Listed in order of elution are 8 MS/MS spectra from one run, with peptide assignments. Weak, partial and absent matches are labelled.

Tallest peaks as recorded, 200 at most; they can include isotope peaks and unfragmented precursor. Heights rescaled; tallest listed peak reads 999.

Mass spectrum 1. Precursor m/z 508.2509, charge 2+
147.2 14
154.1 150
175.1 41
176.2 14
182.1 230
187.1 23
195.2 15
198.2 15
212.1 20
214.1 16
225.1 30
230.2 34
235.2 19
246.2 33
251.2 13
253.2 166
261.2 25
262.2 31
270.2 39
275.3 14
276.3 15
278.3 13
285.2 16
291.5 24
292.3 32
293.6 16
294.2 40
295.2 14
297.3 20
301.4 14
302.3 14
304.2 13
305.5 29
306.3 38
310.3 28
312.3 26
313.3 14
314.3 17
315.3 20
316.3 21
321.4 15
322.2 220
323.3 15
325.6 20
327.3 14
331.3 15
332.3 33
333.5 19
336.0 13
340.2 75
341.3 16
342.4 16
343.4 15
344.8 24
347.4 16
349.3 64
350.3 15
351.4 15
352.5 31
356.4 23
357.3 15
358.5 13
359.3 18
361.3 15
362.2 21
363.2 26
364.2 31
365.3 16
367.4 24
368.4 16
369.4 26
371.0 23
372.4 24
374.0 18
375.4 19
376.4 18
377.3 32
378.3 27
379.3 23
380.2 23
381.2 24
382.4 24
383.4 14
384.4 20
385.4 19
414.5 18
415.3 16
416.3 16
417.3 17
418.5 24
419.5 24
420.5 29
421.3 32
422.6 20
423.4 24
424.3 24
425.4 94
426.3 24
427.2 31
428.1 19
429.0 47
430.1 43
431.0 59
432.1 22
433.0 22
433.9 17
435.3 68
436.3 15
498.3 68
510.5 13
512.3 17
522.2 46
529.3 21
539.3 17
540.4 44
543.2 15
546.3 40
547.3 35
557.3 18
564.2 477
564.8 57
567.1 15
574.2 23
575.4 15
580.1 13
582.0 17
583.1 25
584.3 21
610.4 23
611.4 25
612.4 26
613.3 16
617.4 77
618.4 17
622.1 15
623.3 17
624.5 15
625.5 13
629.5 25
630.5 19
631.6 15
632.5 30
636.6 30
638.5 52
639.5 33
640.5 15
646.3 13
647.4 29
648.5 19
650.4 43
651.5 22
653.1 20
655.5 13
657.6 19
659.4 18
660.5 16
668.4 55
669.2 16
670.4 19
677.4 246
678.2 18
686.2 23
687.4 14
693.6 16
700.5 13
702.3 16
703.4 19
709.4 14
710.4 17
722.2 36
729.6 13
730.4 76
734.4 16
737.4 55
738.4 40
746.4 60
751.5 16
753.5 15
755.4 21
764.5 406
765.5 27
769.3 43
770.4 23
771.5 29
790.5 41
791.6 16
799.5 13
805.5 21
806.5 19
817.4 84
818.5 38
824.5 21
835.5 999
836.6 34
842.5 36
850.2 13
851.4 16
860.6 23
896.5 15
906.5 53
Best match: unidentified

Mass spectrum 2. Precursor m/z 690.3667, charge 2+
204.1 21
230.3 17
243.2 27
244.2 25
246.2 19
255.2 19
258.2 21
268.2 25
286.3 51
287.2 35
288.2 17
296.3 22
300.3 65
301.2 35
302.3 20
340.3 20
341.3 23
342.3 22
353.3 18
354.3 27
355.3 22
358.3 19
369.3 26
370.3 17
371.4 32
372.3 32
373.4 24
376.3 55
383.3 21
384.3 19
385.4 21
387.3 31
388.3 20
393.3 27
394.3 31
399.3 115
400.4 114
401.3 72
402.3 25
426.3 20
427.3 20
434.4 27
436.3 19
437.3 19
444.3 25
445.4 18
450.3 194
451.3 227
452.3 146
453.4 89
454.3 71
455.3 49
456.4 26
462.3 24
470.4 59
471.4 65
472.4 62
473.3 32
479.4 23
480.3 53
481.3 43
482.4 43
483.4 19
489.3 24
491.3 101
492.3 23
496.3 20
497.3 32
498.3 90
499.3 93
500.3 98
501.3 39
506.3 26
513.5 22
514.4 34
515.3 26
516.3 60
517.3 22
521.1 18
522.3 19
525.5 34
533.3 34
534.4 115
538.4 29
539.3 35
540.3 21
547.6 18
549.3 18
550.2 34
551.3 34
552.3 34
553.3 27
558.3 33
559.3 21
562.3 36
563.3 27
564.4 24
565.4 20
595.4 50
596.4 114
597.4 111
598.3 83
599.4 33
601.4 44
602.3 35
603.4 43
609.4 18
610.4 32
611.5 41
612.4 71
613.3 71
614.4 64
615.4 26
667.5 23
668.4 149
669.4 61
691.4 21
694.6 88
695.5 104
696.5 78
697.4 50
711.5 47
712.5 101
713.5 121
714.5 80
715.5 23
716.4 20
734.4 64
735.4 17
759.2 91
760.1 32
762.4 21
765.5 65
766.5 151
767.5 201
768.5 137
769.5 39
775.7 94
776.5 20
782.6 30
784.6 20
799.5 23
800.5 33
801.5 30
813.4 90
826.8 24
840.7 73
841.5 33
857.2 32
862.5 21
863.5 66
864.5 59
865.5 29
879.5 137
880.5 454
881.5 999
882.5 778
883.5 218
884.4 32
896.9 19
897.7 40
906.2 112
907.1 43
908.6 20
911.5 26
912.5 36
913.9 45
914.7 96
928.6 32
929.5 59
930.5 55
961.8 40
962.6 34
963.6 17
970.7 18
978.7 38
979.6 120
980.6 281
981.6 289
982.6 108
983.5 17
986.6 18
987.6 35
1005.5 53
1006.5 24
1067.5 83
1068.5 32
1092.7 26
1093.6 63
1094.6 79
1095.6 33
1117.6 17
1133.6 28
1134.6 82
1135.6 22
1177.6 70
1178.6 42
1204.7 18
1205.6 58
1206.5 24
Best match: unassigned

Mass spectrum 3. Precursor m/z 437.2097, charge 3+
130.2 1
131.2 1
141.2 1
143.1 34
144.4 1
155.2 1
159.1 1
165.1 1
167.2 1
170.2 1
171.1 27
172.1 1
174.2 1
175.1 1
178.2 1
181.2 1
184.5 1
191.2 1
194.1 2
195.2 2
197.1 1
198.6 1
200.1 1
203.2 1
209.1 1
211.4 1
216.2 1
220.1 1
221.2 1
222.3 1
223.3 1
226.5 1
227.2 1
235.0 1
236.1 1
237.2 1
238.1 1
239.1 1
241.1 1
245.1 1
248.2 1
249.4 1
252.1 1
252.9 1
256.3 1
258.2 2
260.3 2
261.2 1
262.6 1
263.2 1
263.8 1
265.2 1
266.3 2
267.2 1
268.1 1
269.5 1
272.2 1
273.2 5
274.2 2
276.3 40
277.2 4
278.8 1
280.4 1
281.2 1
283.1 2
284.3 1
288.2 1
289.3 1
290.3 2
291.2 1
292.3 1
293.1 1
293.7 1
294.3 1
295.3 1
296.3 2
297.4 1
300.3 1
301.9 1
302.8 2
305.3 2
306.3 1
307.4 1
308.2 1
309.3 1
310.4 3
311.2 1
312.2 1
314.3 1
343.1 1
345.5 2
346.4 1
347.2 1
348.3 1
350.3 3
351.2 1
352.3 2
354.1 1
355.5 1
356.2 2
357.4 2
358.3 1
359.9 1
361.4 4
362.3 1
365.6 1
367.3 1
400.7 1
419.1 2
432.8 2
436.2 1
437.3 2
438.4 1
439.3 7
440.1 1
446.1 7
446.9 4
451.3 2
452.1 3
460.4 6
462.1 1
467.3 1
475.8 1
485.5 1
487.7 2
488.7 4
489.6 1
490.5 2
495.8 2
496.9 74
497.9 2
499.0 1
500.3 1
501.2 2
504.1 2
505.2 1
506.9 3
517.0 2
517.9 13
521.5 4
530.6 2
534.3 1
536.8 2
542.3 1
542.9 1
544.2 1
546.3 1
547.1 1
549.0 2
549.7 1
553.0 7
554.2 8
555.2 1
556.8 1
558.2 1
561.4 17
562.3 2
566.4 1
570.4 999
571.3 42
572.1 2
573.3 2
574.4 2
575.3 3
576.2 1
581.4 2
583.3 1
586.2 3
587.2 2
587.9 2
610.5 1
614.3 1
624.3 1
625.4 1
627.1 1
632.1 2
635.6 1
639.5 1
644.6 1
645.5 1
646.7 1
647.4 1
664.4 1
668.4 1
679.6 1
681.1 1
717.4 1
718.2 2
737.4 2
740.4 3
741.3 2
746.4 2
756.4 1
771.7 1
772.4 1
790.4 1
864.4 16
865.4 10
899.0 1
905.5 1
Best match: GLFNSGSWGQEK [75%]
Peak labels:
m/z 143.1: a2
m/z 171.1: b2
m/z 276.3: y2
m/z 496.9: y9^2
m/z 570.4: y10^2

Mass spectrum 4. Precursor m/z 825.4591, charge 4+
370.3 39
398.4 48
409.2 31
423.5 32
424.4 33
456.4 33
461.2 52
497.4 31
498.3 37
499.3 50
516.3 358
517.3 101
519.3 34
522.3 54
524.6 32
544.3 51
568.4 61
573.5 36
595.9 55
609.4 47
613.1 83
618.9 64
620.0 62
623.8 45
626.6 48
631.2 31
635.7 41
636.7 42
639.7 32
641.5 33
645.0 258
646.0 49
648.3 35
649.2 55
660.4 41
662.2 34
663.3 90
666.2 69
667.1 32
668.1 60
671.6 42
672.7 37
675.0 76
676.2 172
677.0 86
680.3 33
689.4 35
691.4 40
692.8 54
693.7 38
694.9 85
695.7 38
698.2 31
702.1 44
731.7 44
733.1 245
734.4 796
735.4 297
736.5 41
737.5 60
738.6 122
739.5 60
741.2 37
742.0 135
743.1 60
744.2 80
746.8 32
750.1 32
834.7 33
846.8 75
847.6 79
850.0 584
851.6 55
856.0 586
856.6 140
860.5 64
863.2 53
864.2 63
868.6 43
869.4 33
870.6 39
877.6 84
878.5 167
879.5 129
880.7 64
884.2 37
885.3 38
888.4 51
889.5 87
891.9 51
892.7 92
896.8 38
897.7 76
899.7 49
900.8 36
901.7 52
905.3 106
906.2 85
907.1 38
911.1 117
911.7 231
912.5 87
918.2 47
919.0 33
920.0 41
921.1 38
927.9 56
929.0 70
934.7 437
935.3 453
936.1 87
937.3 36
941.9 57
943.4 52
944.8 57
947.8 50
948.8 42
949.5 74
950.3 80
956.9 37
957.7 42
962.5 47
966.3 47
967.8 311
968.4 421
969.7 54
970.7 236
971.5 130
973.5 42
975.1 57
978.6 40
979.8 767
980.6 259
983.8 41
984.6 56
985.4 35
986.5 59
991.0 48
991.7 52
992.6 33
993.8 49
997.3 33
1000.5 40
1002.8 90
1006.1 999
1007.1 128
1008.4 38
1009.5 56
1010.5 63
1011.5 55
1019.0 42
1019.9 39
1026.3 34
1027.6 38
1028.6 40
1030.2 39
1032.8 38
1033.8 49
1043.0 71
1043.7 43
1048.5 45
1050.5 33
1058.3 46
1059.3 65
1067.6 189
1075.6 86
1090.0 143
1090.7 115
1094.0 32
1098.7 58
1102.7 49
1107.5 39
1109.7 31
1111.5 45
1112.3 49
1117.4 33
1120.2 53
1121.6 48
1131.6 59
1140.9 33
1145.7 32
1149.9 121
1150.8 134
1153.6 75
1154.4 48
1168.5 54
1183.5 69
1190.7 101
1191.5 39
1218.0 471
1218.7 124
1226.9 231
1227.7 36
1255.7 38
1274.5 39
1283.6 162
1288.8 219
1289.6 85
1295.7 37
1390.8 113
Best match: unknown

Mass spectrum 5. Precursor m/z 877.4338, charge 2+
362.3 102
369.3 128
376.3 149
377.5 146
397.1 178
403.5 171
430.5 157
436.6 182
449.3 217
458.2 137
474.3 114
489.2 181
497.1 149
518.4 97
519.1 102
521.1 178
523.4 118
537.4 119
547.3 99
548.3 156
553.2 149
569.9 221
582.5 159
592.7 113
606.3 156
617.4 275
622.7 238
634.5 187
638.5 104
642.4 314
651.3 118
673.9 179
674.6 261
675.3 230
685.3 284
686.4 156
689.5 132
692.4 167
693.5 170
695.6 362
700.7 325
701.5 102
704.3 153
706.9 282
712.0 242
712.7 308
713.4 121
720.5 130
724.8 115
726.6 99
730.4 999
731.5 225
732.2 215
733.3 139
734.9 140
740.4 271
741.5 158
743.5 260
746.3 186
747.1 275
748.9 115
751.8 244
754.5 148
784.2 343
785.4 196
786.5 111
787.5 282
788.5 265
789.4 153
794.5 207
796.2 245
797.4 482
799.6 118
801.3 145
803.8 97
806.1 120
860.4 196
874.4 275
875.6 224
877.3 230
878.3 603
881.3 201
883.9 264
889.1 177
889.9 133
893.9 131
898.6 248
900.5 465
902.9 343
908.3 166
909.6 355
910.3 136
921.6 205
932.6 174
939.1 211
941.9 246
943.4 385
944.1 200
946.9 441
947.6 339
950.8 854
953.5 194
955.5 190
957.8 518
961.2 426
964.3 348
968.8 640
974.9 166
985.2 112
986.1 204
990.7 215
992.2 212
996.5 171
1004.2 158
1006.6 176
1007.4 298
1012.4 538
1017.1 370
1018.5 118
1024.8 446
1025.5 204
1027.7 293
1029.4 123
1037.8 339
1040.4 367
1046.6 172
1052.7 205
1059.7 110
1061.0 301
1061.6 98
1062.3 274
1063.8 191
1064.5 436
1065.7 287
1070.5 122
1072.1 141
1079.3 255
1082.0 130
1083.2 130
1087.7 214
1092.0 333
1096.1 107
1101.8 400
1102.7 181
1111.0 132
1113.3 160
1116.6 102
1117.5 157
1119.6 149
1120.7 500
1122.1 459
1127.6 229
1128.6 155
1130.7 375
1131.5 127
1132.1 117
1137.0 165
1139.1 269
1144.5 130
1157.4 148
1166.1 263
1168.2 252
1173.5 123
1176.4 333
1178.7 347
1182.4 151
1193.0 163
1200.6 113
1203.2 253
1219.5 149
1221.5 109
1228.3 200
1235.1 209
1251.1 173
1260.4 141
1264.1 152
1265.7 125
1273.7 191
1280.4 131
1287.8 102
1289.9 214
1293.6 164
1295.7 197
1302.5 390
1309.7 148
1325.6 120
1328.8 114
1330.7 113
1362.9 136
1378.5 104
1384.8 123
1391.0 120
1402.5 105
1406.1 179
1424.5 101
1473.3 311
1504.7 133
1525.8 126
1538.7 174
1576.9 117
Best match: no confident match

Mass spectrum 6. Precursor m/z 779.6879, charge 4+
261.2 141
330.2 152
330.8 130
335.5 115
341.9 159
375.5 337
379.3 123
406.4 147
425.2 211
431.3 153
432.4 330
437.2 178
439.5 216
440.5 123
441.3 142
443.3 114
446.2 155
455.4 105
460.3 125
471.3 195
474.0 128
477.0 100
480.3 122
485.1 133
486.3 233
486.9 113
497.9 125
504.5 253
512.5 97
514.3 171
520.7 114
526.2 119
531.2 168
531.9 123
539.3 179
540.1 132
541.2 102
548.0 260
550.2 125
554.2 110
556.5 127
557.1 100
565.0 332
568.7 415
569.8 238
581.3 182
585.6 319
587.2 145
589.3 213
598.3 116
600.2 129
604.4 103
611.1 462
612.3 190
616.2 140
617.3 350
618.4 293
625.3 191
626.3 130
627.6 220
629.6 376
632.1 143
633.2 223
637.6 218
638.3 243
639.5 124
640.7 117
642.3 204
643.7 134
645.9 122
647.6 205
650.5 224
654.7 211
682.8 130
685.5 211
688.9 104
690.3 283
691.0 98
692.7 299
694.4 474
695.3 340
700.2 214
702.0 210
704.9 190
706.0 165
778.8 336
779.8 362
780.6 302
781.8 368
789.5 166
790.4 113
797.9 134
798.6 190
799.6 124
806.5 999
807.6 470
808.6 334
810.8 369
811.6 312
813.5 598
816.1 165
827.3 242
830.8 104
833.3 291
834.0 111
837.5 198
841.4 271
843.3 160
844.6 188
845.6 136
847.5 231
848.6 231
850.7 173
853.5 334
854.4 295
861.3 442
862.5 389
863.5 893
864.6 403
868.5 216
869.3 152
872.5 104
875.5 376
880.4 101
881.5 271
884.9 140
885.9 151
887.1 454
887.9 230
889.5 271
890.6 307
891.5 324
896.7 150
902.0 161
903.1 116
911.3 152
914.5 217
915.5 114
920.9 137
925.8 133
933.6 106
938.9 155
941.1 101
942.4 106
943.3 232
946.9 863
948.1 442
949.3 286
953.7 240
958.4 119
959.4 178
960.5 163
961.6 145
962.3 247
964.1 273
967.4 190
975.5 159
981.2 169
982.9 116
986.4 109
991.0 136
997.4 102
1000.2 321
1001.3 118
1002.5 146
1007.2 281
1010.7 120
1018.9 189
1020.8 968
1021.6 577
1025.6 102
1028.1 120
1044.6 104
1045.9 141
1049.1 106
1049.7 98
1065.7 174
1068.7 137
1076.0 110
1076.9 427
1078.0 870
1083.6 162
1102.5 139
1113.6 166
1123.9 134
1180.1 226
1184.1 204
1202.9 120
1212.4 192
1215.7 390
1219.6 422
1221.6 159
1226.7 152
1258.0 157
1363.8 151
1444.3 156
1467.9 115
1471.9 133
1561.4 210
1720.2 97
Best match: not identified

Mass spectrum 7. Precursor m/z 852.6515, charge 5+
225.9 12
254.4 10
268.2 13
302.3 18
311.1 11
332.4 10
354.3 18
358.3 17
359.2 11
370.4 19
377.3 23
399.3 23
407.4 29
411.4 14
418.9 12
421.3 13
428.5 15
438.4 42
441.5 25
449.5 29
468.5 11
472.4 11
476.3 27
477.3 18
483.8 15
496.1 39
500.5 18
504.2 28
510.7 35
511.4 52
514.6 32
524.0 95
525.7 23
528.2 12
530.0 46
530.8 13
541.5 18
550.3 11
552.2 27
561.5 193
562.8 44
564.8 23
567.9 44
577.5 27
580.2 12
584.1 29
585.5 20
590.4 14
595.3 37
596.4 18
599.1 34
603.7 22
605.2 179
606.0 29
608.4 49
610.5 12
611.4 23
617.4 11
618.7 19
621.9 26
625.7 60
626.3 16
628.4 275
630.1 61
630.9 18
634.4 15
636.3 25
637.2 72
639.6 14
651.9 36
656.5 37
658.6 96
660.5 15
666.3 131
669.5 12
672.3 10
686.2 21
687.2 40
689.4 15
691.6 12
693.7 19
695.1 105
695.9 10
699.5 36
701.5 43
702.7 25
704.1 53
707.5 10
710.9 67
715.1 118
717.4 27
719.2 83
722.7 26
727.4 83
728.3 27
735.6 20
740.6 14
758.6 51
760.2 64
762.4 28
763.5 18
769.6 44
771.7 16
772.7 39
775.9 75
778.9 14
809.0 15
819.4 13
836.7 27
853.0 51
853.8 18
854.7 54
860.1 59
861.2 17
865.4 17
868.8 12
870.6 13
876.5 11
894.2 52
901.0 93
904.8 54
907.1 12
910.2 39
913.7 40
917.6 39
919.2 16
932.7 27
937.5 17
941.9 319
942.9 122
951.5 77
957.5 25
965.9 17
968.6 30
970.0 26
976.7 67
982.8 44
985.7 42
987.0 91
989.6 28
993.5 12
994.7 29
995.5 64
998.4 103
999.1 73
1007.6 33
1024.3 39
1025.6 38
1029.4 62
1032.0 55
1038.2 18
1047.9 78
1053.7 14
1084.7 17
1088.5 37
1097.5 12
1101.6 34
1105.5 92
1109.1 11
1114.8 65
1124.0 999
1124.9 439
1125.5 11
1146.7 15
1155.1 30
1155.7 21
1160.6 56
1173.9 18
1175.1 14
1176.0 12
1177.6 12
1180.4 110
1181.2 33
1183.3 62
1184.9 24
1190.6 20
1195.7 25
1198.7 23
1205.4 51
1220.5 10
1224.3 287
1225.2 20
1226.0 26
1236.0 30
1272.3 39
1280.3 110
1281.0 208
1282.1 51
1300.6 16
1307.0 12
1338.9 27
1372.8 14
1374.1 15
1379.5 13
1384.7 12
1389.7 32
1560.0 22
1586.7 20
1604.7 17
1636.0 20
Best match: no reliable match

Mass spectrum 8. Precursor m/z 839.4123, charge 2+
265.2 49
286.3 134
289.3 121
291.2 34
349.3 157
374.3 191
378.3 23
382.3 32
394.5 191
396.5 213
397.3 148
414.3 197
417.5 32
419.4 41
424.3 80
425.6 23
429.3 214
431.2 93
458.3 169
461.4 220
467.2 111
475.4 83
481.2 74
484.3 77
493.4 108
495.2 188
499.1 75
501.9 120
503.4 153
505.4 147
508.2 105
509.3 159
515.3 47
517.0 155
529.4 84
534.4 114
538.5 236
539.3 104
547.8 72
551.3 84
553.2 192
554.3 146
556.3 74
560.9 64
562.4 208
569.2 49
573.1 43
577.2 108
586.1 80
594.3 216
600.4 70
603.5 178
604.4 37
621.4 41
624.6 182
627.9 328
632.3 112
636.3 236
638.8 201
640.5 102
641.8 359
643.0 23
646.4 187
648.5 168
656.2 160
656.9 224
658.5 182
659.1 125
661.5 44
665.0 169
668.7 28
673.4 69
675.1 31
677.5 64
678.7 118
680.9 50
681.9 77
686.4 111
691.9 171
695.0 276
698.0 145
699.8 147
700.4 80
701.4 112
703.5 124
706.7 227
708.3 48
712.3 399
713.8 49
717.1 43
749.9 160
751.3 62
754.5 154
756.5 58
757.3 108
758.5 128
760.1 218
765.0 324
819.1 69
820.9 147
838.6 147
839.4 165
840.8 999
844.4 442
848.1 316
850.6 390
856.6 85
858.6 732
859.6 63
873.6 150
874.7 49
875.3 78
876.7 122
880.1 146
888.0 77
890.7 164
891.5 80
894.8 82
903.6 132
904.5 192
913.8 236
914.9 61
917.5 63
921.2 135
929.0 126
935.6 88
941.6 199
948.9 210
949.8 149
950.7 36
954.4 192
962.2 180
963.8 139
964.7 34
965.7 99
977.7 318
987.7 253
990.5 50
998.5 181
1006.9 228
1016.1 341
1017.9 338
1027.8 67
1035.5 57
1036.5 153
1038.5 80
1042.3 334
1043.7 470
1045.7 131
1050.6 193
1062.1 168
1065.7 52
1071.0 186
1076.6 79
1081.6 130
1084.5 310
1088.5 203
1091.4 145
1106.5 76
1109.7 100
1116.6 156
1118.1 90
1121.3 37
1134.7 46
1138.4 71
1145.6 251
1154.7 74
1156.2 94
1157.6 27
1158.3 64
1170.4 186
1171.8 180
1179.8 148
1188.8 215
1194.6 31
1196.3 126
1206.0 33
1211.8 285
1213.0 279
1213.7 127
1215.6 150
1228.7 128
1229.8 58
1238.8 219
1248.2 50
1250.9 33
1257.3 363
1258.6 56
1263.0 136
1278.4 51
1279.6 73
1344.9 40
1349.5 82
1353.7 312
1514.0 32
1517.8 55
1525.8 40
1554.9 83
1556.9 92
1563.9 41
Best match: not identified

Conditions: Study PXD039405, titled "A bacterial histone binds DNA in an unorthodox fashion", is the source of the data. Whole cell extracts or sucrose-gradient fractions digested with LysC/trypsin (iST PreOmics kit); nano-LC C18 with DMSO/formic acid gradients; data-dependent positive mode on Q Exactive (HCD) or LTQ Orbitrap Velos (CID); MaxQuant label-free quantification. Sample details: organism: Bdellovibrio bacteriovorus; material: cells; extract: sucrose gradient top fraction (soluble cytosolic proteins); method: LTQ Orbitrap Velos, CID, 120 min stepped gradient. The protease used was trypsin. For these spectra the fragmentation method was CID. Expect fragment mass errors of up to 0.5 m/z.